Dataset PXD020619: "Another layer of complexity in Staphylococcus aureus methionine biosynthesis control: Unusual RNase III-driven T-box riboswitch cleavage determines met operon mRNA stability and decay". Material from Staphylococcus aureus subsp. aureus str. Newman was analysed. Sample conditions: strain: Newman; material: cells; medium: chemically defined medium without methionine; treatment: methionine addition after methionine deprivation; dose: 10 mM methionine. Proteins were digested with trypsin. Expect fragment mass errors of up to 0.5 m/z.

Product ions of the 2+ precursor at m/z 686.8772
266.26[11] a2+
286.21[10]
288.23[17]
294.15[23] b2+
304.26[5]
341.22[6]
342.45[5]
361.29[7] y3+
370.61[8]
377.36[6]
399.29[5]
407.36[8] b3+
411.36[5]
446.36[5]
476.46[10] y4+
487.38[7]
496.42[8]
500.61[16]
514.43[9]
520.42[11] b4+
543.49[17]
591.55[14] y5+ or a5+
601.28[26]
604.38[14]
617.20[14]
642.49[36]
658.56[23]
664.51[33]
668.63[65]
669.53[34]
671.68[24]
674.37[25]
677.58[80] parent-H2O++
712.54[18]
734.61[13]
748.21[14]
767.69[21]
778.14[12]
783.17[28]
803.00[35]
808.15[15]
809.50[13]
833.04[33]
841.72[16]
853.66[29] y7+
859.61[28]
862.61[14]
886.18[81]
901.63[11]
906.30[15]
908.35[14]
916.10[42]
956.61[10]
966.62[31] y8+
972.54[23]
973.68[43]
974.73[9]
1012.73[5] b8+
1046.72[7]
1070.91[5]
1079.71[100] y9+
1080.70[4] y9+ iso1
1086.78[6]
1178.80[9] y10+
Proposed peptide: (cam)-HVLIVYDDLTK (fairly confident)
Modifications: carbamidomethylation on the N-terminus
Calculated monoisotopic mass: 1371.7398 Da
Error: +0.0 ppm
Bonds covered: 6 of 10
Protein match: ATP synthase subunit alpha (atpA, A6QIU9)
Location: 255-265
Species: Staphylococcus aureus
Precursor neutral mass: 1371.740 Da